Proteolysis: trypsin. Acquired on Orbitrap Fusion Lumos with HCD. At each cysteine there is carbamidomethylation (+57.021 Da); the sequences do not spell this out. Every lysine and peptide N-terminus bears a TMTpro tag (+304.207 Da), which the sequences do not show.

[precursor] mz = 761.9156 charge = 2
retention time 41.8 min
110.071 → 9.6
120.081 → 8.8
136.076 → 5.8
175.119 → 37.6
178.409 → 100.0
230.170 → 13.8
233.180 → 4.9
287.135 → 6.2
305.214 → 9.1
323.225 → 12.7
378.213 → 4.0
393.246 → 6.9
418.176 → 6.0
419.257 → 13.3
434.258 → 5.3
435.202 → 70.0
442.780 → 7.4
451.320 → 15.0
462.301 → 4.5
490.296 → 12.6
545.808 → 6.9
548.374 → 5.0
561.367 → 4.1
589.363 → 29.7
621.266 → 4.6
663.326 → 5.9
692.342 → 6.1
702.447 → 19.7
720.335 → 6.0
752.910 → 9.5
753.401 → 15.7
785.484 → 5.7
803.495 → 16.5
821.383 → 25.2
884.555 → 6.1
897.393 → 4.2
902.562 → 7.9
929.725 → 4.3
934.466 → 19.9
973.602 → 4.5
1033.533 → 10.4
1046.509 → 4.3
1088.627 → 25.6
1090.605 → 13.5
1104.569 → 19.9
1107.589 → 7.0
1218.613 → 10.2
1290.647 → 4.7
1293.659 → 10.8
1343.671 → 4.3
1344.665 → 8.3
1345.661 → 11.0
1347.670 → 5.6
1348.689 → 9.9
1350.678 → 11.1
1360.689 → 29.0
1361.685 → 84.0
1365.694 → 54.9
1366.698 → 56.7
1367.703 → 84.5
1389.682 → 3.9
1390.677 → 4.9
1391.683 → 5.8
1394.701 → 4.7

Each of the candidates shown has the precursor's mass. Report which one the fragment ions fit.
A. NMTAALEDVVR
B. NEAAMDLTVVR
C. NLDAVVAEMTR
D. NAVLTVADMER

Candidate D. Per candidate, the matched b and y ions number 4 for A, 4 for B, 4 for C and 16 for D.

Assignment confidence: confident, 99%
Interpreted peaks:
* 175.119 = y1
* 287.135 = y2-NH3
* 305.214 = cleaved tag
* 418.176 = y3-NH3
* 419.257 = b1
* 435.202 = y3
* 462.301 = a2
* 490.296 = b2
* 561.367 = a3
* 589.363 = b3
* 621.266 = y5
* 702.447 = b4
* 720.335 = y6
* 752.910 = p-H2O^2
* 753.401 = p-NH3^2
* 785.484 = b5-H2O
* 803.495 = b5
* 821.383 = y7
* 884.555 = b6-H2O
* 902.562 = b6
* 934.466 = y8
* 973.602 = b7
* 1033.533 = y9
* 1088.627 = b8
* 1104.569 = y10